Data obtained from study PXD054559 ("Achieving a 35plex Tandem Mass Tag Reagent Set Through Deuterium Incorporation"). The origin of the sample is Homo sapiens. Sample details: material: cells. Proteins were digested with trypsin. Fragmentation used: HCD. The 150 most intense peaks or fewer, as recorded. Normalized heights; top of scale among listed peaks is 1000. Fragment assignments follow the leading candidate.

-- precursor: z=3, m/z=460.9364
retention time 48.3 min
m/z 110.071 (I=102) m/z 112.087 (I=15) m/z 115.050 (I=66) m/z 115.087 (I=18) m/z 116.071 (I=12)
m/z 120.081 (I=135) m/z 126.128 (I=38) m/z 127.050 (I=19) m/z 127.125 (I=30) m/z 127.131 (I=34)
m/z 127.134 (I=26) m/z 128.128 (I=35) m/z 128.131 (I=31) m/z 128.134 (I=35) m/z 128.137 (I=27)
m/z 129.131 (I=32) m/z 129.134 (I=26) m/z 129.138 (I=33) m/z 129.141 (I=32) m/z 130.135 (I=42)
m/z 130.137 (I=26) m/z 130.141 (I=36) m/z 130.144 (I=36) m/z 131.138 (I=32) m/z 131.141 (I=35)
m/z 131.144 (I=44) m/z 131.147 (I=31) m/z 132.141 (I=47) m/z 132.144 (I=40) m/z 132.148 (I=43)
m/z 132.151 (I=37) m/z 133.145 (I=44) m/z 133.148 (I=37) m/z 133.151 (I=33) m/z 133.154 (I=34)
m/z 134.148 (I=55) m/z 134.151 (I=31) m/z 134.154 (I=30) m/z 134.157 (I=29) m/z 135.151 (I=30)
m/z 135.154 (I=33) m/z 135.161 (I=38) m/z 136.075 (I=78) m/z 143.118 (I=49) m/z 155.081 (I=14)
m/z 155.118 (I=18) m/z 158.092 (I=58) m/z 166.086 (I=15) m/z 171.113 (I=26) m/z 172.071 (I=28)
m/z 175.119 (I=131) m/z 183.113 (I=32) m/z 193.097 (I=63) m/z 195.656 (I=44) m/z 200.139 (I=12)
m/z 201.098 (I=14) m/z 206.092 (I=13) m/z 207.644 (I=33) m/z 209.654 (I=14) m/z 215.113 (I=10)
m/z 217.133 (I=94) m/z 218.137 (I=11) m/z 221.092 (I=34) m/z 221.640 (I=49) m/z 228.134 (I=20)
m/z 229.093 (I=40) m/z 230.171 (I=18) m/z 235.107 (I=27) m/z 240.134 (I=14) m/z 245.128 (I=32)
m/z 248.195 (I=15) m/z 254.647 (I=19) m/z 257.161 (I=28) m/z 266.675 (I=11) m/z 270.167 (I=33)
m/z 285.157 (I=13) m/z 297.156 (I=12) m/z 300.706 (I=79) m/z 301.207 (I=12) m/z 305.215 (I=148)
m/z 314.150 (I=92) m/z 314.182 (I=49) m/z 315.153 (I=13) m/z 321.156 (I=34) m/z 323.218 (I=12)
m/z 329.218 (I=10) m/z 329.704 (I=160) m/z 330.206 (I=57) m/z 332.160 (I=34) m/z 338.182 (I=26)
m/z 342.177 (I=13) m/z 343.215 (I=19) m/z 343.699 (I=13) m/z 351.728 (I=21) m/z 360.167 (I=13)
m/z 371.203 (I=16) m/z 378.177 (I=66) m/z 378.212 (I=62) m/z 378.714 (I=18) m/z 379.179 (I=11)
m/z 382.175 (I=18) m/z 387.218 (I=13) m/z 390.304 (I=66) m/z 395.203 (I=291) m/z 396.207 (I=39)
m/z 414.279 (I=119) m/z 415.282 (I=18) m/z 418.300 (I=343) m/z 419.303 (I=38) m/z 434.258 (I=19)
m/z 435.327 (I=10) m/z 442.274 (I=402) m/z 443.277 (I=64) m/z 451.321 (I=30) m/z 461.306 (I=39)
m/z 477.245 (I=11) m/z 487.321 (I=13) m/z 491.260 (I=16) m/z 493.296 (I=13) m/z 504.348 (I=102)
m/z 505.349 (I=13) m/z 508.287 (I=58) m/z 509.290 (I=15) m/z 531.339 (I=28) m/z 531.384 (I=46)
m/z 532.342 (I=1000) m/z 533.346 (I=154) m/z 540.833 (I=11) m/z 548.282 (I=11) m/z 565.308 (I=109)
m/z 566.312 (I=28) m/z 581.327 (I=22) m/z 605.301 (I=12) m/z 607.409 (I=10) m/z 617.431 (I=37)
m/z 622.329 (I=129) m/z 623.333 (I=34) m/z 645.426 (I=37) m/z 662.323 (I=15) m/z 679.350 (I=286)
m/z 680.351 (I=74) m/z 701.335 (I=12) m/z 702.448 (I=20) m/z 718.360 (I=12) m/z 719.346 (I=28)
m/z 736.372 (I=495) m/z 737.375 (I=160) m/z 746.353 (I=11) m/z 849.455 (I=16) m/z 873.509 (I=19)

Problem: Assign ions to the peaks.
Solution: [(175.119, "y1 +R"), (338.182, "y2 +Y"), (395.203, "y3 +G"), (508.287, "y4 +L"), (254.647, "y4(2+)"), (565.308, "y5 +G"), (622.329, "y6 +G"), (679.350, "y7 +G"), (736.372, "y8 +G"), (849.455, "y9 +I"), (418.300, "b1 +[TMTpro]-L"), (532.342, "b2 +N"), (645.426, "b3 +I"), (702.448, "b4 +G"), (873.509, "b7 +GGG"), (158.092, "y1-NH3"), (321.156, "y2-NH3"), (378.177, "y3-NH3"), (491.260, "y4-NH3"), (548.282, "y5-NH3"), (605.301, "y6-NH3"), (662.323, "y7-NH3"), (719.346, "y8-NH3"), (390.304, "a1"), (504.348, "a2"), (617.431, "a3"), (115.050, "int GG"), (143.118, "int IG-CO"), (171.113, "int IG"), (172.071, "int GGG"), (193.097, "int GY-CO"), (200.139, "int NI-CO"), (221.092, "int GY"), (228.134, "int NI"), (229.093, "int GGGG"), (285.157, "int NIG"), (342.177, "int NIGG"), (112.087, "immonium R-NH3"), (136.075, "immonium Y"), (305.215, "cleaved tag"), (126.128, "reporter"), (127.125, "reporter"), (127.131, "reporter"), (127.134, "reporter"), (128.128, "reporter"), (128.131, "reporter"), (128.134, "reporter"), (128.137, "reporter"), (129.131, "reporter"), (129.134, "reporter"), (129.138, "reporter"), (129.141, "reporter"), (130.135, "reporter"), (130.137, "reporter"), (130.141, "reporter"), (130.144, "reporter"), (131.138, "reporter"), (131.141, "reporter"), (131.144, "reporter"), (131.147, "reporter"), (132.141, "reporter"), (132.144, "reporter"), (132.148, "reporter"), (132.151, "reporter"), (133.145, "reporter"), (133.148, "reporter"), (133.151, "reporter"), (133.154, "reporter"), (134.148, "reporter"), (134.151, "reporter"), (134.154, "reporter"), (134.157, "reporter"), (135.151, "reporter"), (135.154, "reporter"), (135.161, "reporter"), (379.179, "y3-NH3+i"), (396.207, "y3+i"), (419.303, "b1+i"), (505.349, "a2+i"), (509.290, "y4+i"), (533.346, "b2+i"), (566.312, "y5+i"), (623.333, "y6+i"), (680.351, "y7+i"), (737.375, "y8+i")]

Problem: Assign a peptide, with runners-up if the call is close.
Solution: [TMTpro]-LNIGGGGLGYR (confident)

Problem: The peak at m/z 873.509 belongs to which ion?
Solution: The m/z 873.509 peak is b7, meaning the first 7 residues (LNIGGGG), charge 1+.